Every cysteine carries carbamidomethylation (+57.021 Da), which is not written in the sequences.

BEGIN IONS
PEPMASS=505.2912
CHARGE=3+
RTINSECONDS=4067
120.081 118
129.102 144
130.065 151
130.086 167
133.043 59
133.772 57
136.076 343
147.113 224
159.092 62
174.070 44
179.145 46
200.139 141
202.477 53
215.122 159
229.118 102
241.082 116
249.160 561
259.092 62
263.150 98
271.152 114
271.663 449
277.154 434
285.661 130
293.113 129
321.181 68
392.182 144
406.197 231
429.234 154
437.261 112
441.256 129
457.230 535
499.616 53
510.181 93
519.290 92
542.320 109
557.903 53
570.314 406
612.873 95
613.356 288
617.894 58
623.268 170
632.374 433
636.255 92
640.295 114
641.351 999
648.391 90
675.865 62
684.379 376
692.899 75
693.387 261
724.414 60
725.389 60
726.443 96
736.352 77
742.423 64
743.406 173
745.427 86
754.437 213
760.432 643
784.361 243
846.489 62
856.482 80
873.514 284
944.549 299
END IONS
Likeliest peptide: RNWLALQLRTDK
Posterior probability: 0.99
Matched intensity: 55%
Bond coverage: 8 of 11
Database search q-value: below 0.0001
From protein: PHD finger protein 14 isoform X1 (LOC113500783, A0A7E5WAL0)
Species: Trichoplusia ni
Neutral mass: 1512.852 Da
Annotation:
129.102  y1-H2O
130.086  y1-NH3
147.113  y1
159.092  Imm-W
229.118  b3(2+)
271.152  b2
285.661  b4(2+)
321.181  b5(2+)
429.234  a3
437.261  y7(2+)
457.230  b3
499.616  precursor-NH3(3+)
519.290  y4
542.320  a4
570.314  b4
613.356  y10-H2O(2+)
632.374  y5
641.351  b5
675.865  b11-NH3(2+)
684.379  b11(2+)
726.443  a6
742.423  y6-H2O
743.406  y6-NH3
754.437  b6
760.432  y6
856.482  y7-NH3
873.514  y7
944.549  y8

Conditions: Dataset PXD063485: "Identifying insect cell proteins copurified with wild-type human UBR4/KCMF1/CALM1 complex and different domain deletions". The sample was taken from Trichoplusia ni. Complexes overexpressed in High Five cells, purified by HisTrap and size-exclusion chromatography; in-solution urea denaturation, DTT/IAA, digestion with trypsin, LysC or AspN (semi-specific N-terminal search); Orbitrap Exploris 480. The sample: strain: High Five cells; material: purified recombinant human UBR4/KCMF1/CALM1 complex with copurified insect proteins; extract: HisTrap affinity and size-exclusion purification. enzyme=trypsin. Note that the data were acquired on Orbitrap Exploris 480 with HCD fragmentation.